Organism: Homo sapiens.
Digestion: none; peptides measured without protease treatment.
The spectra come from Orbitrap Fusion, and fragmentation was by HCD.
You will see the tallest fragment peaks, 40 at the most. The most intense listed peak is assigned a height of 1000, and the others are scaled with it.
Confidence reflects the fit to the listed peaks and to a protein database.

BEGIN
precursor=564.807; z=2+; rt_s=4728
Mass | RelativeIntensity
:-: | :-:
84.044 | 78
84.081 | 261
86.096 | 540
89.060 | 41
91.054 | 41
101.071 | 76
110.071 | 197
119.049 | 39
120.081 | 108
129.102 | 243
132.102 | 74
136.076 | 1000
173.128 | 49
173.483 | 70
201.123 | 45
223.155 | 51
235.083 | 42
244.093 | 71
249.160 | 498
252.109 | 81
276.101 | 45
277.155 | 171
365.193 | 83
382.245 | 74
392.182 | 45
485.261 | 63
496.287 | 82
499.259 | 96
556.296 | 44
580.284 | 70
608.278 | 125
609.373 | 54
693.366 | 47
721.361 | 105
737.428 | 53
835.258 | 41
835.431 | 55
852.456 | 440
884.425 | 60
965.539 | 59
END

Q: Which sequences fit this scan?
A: YLDQLNHIL - near certain

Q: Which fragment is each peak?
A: 132.102 y1+, 382.245 y3+, 496.287 y4+, 609.373 y5+, 737.428 y6+, 852.456 y7+, 965.539 y8+, 277.155 b2+, 392.182 b3+, 884.425 b7+, 499.259 b8++, 835.431 y7-NH3+, 249.160 a2+, 556.296 prec-NH3++, 244.093 int DQ, 252.109 int NH, 365.193 int LNH, 84.044 imm. Q-NH3, 86.096 imm. L/I, 101.071 imm. Q, 110.071 imm. H, 136.076 imm. Y

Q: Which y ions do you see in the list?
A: y1, y3, y4, y5, y6, y7 and y8.

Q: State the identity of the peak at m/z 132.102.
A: The ion observed at m/z 132.102 is y1+. It represents the last residue (L), charge 1+.